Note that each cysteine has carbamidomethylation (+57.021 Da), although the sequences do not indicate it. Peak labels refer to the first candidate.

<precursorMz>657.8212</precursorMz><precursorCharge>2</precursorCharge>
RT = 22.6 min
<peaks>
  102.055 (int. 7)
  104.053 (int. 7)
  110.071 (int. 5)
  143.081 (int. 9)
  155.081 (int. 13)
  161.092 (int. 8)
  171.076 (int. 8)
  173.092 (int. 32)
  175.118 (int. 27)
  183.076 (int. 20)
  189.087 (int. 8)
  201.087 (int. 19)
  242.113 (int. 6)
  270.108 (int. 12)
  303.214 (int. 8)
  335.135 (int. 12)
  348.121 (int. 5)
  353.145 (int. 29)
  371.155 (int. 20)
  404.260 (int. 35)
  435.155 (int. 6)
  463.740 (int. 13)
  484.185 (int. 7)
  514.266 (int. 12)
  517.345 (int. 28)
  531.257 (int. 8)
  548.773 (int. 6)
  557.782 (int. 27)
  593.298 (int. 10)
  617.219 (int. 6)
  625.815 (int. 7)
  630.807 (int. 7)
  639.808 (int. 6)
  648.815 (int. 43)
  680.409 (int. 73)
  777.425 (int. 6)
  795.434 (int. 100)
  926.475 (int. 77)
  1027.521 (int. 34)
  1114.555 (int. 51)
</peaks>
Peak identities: y1 +R 175.12, y2 +K 303.21, y3 +T 404.26, y4 +I 517.35, y5 +Y 680.41, y6 +D 795.43, y7 +M 926.48, y7(2+) 463.74, y8 +T 1027.52, y8(2+) 514.27, y9 +S 1114.56, y9(2+) 557.78, y10(2+) +A 593.30, b2 +EA 201.09, y6-H2O 777.43, y9-H2O(2+) 548.77, b2-H2O 183.08, b3-H2O 270.11, b4-H2O 371.16, b6-H2O 617.22, a1 102.06, a2 173.09, precursor-H2O(2+) 648.82, int(ST-CO) 161.09, int(ST-H2O) 171.08, int(ST) 189.09, int(TMD) 348.12, int(STMD) 435.16, immonium M 104.05
Best match: EASTMDYITKR
Probability correct: 99%
Close rivals: -
PTMs: none
Formula: C55H91N15O20S
Calculated mass: 1313.6286 Da
Mass error: -0.5 ppm
Cleavages seen: 10 of 10
Protein match: 5'-deoxynucleotidase (SMACR_01136, A0A8S8ZU13)
Protein positions: 141-151
Organism: Sordaria macrospora
Precursor neutral mass: 1313.628 Da

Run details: This sample is of Sordaria macrospora origin. Conditions of this sample: strain: R19027 (wild type); genotype: wild type; genome: PRJNA391581; material: mycelium; time: 7 days; medium: BMM liquid medium; method: trypsin digestion, pH 8. Digest: trypsin.